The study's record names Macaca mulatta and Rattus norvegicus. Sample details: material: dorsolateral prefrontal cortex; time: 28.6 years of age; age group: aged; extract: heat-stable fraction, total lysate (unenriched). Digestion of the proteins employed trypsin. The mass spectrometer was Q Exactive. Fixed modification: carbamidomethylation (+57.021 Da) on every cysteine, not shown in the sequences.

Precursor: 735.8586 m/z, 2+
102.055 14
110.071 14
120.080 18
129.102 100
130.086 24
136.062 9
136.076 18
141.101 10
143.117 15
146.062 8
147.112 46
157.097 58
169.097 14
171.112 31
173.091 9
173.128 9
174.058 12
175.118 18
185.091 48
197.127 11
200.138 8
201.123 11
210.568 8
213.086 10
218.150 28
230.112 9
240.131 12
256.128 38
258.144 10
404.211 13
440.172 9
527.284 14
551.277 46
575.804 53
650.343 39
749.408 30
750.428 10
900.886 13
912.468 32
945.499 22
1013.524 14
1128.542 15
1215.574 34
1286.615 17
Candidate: SPASDTYVVFGEAK
How sure: very high, 99%
Formula: C66H99N15O23 | Bond coverage: 11 of 13 | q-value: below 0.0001 | Order taken from the database: S1-P2, G11-E12
Peak annotations: y1 at 147.112 | y2 at 218.150 | y4 at 404.211 | y5 at 551.277 | y6 at 650.343 | y7 at 749.408 | y8 at 912.468 | y9 at 1013.524 | y10 at 1128.542 | y11 at 1215.574 | y12 at 1286.615 | b2 at 185.091 | b3 at 256.128 | y1-H2O at 129.102 | y1-NH3 at 130.086 | y2-H2O at 200.138 | y2-NH3 at 201.123 | b5-H2O at 440.172 | a2 at 157.097 | int(PA-CO) at 141.101 | int(PA) at 169.097 | immonium E at 102.055 | immonium F at 120.080 | immonium Y at 136.076